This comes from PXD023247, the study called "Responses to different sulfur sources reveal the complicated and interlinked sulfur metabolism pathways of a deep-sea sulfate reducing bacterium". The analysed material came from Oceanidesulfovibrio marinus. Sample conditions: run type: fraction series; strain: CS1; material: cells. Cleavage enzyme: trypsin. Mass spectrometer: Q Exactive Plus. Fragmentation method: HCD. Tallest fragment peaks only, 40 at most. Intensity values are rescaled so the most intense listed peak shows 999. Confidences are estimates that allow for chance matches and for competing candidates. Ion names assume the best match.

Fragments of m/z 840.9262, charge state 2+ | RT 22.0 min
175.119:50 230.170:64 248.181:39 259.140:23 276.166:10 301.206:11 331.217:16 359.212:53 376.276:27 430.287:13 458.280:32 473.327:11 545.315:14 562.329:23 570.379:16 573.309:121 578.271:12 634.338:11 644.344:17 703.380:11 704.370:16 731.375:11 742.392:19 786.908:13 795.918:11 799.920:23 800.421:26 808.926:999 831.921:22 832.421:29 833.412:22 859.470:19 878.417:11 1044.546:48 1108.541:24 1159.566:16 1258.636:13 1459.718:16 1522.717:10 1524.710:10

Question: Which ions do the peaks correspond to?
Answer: 175.12 y1 +R | 276.17 y2 +T | 704.37 y7 | 1108.54 y11 | 359.21 b1 +[TMT6plex]-E | 458.28 b2 +V | 573.31 b3 +D | 644.34 b4 +A | 731.38 b5 +S | 878.42 b6 +M[Oxidation] | 259.14 y2-NH3 | 1044.55 y11-CH4SO | 1159.57 y12-CH4SO | 1258.64 y13-CH4SO | 331.22 a1 | 430.29 a2 | 545.32 a3 | 703.38 a5 | 808.93 parent-CH4SO 2+ | 831.92 parent-H2O 2+ | 230.17 intact tag | 832.42 parent-H2O 2+ M+1

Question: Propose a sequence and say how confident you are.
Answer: [TMT6plex]-EVDASM[Oxidation]VGVNASTR (secure, 99%)